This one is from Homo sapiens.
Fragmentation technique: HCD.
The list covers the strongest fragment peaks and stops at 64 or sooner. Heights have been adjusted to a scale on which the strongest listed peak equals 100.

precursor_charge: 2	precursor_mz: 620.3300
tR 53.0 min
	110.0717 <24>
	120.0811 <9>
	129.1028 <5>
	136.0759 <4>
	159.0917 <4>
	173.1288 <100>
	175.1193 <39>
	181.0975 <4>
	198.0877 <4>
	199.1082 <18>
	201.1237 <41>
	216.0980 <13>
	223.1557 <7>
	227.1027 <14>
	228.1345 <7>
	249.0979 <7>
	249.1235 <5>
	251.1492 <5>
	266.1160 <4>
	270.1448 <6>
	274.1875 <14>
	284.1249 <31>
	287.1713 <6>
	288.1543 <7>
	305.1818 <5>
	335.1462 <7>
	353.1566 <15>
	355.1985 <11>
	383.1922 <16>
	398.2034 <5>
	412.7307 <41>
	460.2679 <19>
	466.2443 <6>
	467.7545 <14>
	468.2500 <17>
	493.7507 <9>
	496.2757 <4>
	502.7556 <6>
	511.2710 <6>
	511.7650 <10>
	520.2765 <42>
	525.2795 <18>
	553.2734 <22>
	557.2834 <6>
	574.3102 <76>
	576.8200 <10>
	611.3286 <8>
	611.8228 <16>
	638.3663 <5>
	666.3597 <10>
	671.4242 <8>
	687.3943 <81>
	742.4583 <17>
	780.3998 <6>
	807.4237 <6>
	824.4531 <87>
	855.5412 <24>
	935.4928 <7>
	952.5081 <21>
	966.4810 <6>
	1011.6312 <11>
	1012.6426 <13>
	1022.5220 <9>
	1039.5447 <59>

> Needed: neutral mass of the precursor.
Neutral mass: 1238.645 Da; formula: (m/z − 1.00728) × 2.

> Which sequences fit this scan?
SLSQHINWVR
Confidence: high, 90%
Other possibilities: none

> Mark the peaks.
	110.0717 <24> imm(H)
	120.0811 <9> ?
	129.1028 <5> ?
	136.0759 <4> ?
	159.0917 <4> imm(W)
	173.1288 <100> a2
	175.1193 <39> y1
	181.0975 <4> ?
	198.0877 <4> int SQ-H2O
	199.1082 <18> ?
	201.1237 <41> b2
	216.0980 <13> int SQ
	223.1557 <7> int HI-CO
	227.1027 <14> ?
	228.1345 <7> int IN
	249.0979 <7> ?
	249.1235 <5> ?
	251.1492 <5> int HI
	266.1160 <4> ?
	270.1448 <6> b3-H2O
	274.1875 <14> y2
	284.1249 <31> ?
	287.1713 <6> ?
	288.1543 <7> b3
	305.1818 <5> ?
	335.1462 <7> int SQH-H2O
	353.1566 <15> int SQH
	355.1985 <11> ?
	383.1922 <16> ?
	398.2034 <5> b4-H2O
	412.7307 <41> y6++
	460.2679 <19> y3
	466.2443 <6> int LSQH
	467.7545 <14> ?
	468.2500 <17> y7-NH3++
	493.7507 <9> ?
	496.2757 <4> ?
	502.7556 <6> ?
	511.2710 <6> y8-H2O++
	511.7650 <10> y8-NH3++
	520.2765 <42> y8++
	525.2795 <18> a5
	553.2734 <22> b5
	557.2834 <6> y4-NH3
	574.3102 <76> y4
	576.8200 <10> y9++
	611.3286 <8> precursor-H2O++
	611.8228 <16> precursor-NH3++
	638.3663 <5> a6
	666.3597 <10> b6
	671.4242 <8> ?
	687.3943 <81> y5
	742.4583 <17> ?
	780.3998 <6> b7
	807.4237 <6> y6-NH3
	824.4531 <87> y6
	855.5412 <24> ?
	935.4928 <7> y7-NH3
	952.5081 <21> y7
	966.4810 <6> b8
	1011.6312 <11> ?
	1012.6426 <13> ?
	1022.5220 <9> y8-NH3
	1039.5447 <59> y8

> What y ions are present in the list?
y1, y2, y3, y4, y5, y6, y7, y8 and y9.

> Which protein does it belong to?
POC1 centriolar protein homolog A (POC1A, Q8NBT0), residues 140 to 149.

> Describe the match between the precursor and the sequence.
With a calculated m/z of 620.3333, the error comes to -5.3 ppm.